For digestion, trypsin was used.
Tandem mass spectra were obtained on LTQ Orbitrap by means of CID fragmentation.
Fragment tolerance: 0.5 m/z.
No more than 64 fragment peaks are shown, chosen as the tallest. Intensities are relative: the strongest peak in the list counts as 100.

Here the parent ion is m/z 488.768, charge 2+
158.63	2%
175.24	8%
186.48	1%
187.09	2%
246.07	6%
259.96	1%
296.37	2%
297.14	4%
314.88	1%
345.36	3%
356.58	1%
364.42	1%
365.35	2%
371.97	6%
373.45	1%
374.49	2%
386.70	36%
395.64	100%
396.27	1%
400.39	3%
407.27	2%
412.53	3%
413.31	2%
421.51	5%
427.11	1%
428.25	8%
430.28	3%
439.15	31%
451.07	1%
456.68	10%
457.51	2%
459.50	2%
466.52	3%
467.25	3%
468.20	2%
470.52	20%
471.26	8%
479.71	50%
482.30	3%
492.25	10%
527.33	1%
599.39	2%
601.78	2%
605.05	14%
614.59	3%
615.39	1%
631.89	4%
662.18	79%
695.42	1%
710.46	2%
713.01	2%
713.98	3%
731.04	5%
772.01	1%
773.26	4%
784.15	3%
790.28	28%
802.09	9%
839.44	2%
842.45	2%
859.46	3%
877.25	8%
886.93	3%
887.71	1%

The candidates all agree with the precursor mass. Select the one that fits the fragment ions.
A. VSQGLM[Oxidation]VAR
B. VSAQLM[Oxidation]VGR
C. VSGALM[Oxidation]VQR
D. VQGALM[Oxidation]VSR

Best fit: A

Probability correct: 0.99
Marked peaks: 395.64 [y7 2+], 662.18 [y6], 479.71 [precursor-H2O 2+], 439.15 [y8 2+], 790.28 [y7], 605.05 [y5], 492.25 [y4], 802.09 [b8], 877.25 [y8], 175.24 [y1], 246.07 [y2], 371.97 [b4], 731.04 [b7], 297.14 [b3-H2O], 773.26 [y7-NH3], 784.15 [b8-H2O]